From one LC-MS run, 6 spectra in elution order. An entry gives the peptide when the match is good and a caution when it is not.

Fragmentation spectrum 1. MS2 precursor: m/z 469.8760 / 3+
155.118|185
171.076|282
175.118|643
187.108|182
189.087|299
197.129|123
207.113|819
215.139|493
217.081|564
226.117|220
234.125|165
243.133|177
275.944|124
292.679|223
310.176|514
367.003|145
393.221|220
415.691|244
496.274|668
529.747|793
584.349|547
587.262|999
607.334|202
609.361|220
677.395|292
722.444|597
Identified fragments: 175.118: y1+ +R, 393.221: y3+ +AF, 415.691: y8++, 529.747: y10++ +VE, 587.262: y11++ +D, 207.113: a2+
Sequence: AYDVESDGGVAFR with a sodium ion in place of a proton (+21.982 Da); the site is not settled
Estimated confidence: outside chance, 35%
Measured neutral mass: 1406.606 Da

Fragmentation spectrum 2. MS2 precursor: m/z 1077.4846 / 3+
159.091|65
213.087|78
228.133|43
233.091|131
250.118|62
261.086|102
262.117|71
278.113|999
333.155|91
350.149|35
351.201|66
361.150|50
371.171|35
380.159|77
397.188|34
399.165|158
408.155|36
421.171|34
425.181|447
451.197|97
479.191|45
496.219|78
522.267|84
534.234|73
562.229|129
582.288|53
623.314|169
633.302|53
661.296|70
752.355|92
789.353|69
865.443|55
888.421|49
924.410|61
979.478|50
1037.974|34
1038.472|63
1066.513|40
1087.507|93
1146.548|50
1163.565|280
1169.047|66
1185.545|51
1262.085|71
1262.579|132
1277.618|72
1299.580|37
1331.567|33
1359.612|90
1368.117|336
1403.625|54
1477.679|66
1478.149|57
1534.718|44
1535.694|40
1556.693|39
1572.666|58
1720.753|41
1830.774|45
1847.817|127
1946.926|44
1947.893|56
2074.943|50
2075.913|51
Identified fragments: 351.201: y3+ +GFK, 522.267: y5+ +GN, 623.314: y6+ +T, 752.355: y7+ +E, 865.443: y8+ +L, 979.478: y9+ +N, 1066.513: y10+ +S, 1163.565: y11+ +P, 582.288: y11++, 1277.618: y12+ +N, 1556.693: y14+ +E(na)Q, 1847.817: y17+ +GAY, 924.410: y17++, 2074.943: y19+ +QV, 1037.974: y19++, 1087.507: y20++ +V, 1169.047: y21++ +Y, 1262.085: y22++ +W, 1368.117: y24++ +PD, 1403.625: y25++ +A, 278.113: b2+ +YN, 425.181: b3+ +F, 496.219: b4+ +A, 1146.548: y11-NH3+, 1830.774: y17-NH3+, 1359.612: y24-NH3++, 261.086: b2-NH3+, 408.155: b3-NH3+, 479.191: b4-NH3+, 250.118: a2+, 397.188: a3+, 213.087: internal-PD, 228.133: internal-VQ, 262.117: internal-NF, 333.155: internal-NFA, 350.149: internal-WY, 399.165: internal-PDW, 562.229: internal-PDWY, 661.296: internal-PDWYV, 789.353: internal-PDWYVQ, 159.091: imm(W), 1038.472: y19++ 13C, 1262.579: y22++ 13C
Sequence: YNFAPDWYVQVGAYEQNPSNLETGNGFK plus a sodium ion in place of a proton (+21.982 Da), site not determined
Estimated confidence: probable, 90%
Measured neutral mass: 3229.432 Da

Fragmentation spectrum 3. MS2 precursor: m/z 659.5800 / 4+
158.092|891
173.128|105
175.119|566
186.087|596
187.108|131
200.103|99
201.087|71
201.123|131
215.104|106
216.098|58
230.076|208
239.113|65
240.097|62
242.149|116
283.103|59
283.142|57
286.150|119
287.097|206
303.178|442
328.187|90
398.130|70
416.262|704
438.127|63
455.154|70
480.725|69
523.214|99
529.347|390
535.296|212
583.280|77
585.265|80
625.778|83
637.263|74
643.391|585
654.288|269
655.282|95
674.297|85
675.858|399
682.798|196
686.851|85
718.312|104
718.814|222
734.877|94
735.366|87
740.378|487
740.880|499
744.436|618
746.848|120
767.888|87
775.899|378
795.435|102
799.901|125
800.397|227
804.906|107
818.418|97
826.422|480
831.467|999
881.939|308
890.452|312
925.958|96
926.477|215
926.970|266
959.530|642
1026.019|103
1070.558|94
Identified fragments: 175.119: y1+ +R, 303.178: y2+ +Q, 416.262: y3+ +L, 529.347: y4+ +I, 643.391: y5+ +N, 744.436: y6+ +T, 831.467: y7+ +S, 959.530: y8+ +Q, 740.378: y13++, 775.899: y14++ +A, 826.422: y15++ +T, 890.452: y16++ +Q, 925.958: y17++ +A, 1026.019: y19++ +SL, 186.087: b2+ +NA, 585.265: b6+, 286.150: y2-NH3+, 1070.558: y9-NH3+, 535.296: y9-H2O++, 881.939: y16-NH3++, 283.103: b3-NH3+, 398.130: b4-NH3+, 455.154: b5-NH3+, 654.288: b7-H2O+, 158.092: a2+, 173.128: internal-IS-CO, 200.103: internal-AQ, 201.123: internal-IS, 216.098: internal-QS, 230.076: internal-ND, 242.149: internal-LQ, 287.097: internal-NDG, 740.880: y13++ 13C
Sequence: NANDGISLAQTAEGALQQSTNILQR, carrying a sodium ion in place of a proton (+21.982 Da) at an undetermined site
Estimated confidence: probable, 90%
Organism: Pseudomonas aeruginosa
Measured neutral mass: 2634.291 Da

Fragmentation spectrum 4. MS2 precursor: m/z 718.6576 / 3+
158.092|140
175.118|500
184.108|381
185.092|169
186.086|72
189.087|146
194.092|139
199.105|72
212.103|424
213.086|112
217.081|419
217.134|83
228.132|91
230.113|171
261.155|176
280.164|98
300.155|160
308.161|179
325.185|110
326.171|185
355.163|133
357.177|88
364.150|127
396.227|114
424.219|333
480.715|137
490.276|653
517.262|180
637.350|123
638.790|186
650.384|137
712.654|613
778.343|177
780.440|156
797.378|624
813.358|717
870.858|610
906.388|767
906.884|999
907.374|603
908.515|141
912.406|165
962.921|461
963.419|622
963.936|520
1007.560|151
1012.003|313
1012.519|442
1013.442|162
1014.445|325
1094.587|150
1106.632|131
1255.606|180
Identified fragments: 175.118: y1+ +R, 490.276: y4+ +PFA, 637.350: y5+ +F, 797.378: y6+ +C(cam), 912.406: y7+ +D, 1013.442: y8+ +T, 813.358: y13++, 870.858: y14++ +D, 906.388: y15++ +A, 962.921: y16++ +I, 230.113: b2+ +QT, 158.092: y1-NH3+, 212.103: b2-H2O+, 213.086: b2-NH3+, 325.185: b3-H2O+, 326.171: b3-NH3+, 396.227: b4-H2O+, 712.654: precursor-H2O+++, 189.087: internal-TD-CO, 217.081: internal-TD, 300.155: internal-IAD, 906.884: y15++ 13C, 963.419: y16++ 13C
Sequence: QTIADAYDQLTDC(cam)FPFAR, carrying a sodium ion in place of a proton (+21.982 Da) at an undetermined site
Estimated confidence: probable, 90%
Organism: Pseudomonas aeruginosa
Measured neutral mass: 2152.951 Da

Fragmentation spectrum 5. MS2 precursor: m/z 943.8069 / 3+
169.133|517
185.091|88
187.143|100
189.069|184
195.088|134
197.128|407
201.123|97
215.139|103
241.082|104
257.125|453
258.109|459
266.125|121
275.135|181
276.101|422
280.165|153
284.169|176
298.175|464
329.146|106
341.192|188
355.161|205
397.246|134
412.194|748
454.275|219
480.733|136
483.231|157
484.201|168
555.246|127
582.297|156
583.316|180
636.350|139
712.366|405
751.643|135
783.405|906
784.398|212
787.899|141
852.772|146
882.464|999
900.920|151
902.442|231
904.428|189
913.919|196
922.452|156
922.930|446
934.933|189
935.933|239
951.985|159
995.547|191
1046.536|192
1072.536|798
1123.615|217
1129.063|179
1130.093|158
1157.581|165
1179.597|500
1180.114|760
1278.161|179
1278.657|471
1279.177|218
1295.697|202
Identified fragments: 284.169: y2+ +HK, 341.192: y3+ +G, 454.275: y4+ +L, 583.316: y5+ +E, 712.366: y6+ +E, 783.405: y7+ +A, 882.464: y8+ +V, 995.547: y9+ +L, 1123.615: y10+ +Q, 1295.697: y12+ +TA, 787.899: y14++ +QE(na), 1072.536: y19++, 1129.063: y20++ +I, 1179.597: y21++ +T, 189.069: b2+ +MG, 276.101: b3+ +S, 1278.657: y12-NH3+, 280.165: internal-PVT-H2O, 298.175: internal-PVT
Sequence: MGSPVTINQVLDQETAQLVAEELGHK + a sodium ion in place of a proton (+21.982 Da) (site open)
Estimated confidence: probable, 90%
Organism: Pseudomonas aeruginosa
Measured neutral mass: 2828.399 Da

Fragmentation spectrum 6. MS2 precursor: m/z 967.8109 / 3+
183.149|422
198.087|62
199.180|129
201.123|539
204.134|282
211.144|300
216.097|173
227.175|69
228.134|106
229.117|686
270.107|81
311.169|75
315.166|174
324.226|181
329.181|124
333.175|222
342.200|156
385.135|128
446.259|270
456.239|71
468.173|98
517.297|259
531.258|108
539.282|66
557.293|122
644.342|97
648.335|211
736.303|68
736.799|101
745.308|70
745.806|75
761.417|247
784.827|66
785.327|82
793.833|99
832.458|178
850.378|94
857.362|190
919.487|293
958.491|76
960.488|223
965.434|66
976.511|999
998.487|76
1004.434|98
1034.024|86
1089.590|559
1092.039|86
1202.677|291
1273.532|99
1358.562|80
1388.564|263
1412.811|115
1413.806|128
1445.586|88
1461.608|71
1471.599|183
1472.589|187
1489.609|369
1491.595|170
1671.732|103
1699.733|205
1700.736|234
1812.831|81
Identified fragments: 204.134: y2+ +GK, 333.175: y3+ +E, 446.259: y4+ +L, 517.297: y5+ +A, 648.335: y6+ +M, 761.417: y7+ +L, 832.458: y8+ +A, 919.487: y9+ +S, 976.511: y10+ +G, 1089.590: y11+ +I, 1202.677: y12+ +I, 1412.811: y14+ +PI, 960.488: y19++, 1034.024: y20++ +F, 229.117: b2+ +DL, 342.200: b3+ +L, 456.239: b4+ +N, 557.293: b5+ +T, 1273.532: b11+, 1388.564: b12+ +D, 1489.609: b13+ +T, 1699.733: b15+ +PI, 1812.831: b16+ +I, 315.166: y3-H2O+, 958.491: y10-H2O+, 539.282: b5-H2O+, 1471.599: b13-H2O+, 1472.589: b13-NH3+, 201.123: a2+, 1461.608: a13+, 183.149: internal-PI-CO, 198.087: internal-NT-H2O, 199.180: internal-LL-CO, 211.144: internal-PI, 216.097: internal-NT, 227.175: internal-LL, 228.134: internal-LN, 311.169: internal-LNT-H2O, 324.226: internal-PII, 329.181: internal-LNT, 1413.806: y14+ 13C, 1700.736: b15+ 13C
Sequence: DLLNTYDFPGDDTPIIIGSALMALEGK + a sodium ion in place of a proton (+21.982 Da) (site open)
Estimated confidence: probable, 90%
Organism: Pseudomonas aeruginosa
Measured neutral mass: 2900.411 Da

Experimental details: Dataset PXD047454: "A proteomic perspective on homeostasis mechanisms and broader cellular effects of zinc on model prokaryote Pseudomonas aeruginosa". Origin (species): Pseudomonas aeruginosa PAO1. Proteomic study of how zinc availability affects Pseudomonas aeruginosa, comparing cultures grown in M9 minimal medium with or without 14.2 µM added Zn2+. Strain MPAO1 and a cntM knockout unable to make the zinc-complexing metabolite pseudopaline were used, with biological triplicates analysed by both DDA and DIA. The sample: material: cells; medium: M9 minimal medium; time: 16 h (mid-log phase). Protein digestion was performed with trypsin. The instrument was Q Exactive.